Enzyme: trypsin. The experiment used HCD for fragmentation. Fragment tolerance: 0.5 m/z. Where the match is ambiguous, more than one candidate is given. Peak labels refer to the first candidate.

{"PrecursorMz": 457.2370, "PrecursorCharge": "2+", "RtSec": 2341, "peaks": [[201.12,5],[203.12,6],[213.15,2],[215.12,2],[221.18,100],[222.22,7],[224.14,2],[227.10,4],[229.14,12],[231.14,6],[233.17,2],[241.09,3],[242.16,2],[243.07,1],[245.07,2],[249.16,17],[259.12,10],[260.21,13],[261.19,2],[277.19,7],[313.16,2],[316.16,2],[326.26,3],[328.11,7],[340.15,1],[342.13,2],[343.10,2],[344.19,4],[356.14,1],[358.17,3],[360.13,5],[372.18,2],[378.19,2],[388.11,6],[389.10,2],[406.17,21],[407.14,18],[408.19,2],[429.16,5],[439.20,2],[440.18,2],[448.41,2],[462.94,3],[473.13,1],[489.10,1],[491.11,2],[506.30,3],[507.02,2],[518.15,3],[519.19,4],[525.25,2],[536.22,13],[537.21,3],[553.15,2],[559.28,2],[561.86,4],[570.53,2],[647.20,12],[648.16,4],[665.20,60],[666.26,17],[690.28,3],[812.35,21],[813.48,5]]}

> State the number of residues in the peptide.
The peptide has 7 residues.

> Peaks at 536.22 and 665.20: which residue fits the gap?
Delta = 128.98; match: glutamate (E) (residue mass 129.04).

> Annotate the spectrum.
221.18 -> a2, 231.14 -> b2-H2O, 249.16 -> b2, 260.21 -> y2, 360.13 -> b3-H2O, 378.19 -> b3, 507.02 -> b4, 518.15 -> y4-H2O, 519.19 -> y4-NH3, 536.22 -> y4, 537.21 -> y4 isotope, 647.20 -> y5-H2O, 665.20 -> y5, 666.26 -> y5 isotope, 812.35 -> y6, 813.48 -> y6 isotope

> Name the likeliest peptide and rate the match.
TFEEFLK (prob. 0.99)